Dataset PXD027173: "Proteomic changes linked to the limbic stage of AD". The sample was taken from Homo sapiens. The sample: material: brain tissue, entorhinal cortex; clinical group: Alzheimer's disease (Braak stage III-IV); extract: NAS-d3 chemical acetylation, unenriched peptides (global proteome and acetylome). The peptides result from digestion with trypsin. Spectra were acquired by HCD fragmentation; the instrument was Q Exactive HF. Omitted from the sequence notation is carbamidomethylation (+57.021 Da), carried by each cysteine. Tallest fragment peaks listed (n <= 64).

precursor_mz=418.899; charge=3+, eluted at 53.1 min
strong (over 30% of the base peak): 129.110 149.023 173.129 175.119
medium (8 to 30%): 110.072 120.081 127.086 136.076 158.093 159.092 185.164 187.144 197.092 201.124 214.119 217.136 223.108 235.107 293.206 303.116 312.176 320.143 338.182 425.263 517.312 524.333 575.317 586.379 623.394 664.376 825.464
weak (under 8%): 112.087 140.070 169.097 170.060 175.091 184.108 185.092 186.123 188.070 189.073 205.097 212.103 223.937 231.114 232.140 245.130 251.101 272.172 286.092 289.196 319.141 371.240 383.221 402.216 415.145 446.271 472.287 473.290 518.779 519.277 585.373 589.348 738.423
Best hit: SLQTSDVVIHR (very strong, 99%)
Mods: none | Molecular formula: C53H91N17O18 | Calculated monoisotopic mass: 1253.6728 Da | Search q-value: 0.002 | Source protein: Membrane-associated guanylate kinase, WW and PDZ domain-containing protein 2 (MAGI2, Q86UL8) | Location: 915-925 | Precursor neutral mass: 1253.675 Da | Peptide ends: one end was not made by the enzyme | Residues the ladder does not order: S1-L2, Q3-T4
Fragment annotation: 110.072 immonium H; 112.087 immonium R-NH3; 158.093 y_1-NH3; 173.129 a_2; 175.119 y_1; 201.124 b_2; 312.176 y_2; 425.263 y_3; 518.779 y_9-H2O++; 519.277 y_9-NH3++; 524.333 y_4; 575.317 y_10-H2O++; 623.394 y_5; 738.423 y_6; 825.464 y_7